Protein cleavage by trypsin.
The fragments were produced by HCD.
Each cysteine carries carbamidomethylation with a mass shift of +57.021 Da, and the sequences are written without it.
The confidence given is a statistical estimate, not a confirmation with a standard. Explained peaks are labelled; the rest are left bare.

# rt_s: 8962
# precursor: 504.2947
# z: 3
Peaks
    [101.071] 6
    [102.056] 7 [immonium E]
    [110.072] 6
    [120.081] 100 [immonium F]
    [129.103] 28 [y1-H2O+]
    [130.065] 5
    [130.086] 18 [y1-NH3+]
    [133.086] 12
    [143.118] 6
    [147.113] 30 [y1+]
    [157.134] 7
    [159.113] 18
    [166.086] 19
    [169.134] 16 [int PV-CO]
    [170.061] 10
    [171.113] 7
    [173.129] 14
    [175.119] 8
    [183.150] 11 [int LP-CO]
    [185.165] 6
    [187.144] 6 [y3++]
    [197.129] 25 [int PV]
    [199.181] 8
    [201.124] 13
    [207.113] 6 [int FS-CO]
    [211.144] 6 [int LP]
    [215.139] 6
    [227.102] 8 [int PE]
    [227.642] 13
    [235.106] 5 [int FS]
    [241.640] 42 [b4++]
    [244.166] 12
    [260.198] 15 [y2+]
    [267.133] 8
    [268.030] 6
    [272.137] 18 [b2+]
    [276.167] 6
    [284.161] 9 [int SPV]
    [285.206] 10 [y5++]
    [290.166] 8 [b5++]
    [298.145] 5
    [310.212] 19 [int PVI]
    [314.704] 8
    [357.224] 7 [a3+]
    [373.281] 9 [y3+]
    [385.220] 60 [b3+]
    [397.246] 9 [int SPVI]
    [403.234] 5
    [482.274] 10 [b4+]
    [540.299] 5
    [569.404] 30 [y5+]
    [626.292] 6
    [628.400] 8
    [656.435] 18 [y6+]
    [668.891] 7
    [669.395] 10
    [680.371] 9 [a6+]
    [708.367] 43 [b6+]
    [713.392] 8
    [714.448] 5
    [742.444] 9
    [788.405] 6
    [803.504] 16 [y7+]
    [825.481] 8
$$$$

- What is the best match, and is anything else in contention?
  N[+0.9840]RLPPEFSPVIIK
Posterior probability: 0.99

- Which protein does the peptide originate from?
  Constitutive coactivator of PPAR-gamma-like protein 1 (FAM120A, Q9NZB2), residues 631 to 643.

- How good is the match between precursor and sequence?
  Error +4.5 ppm vs. calculated m/z 504.2924.

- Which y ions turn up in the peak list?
  y1, y2, y3, y5, y6 and y7.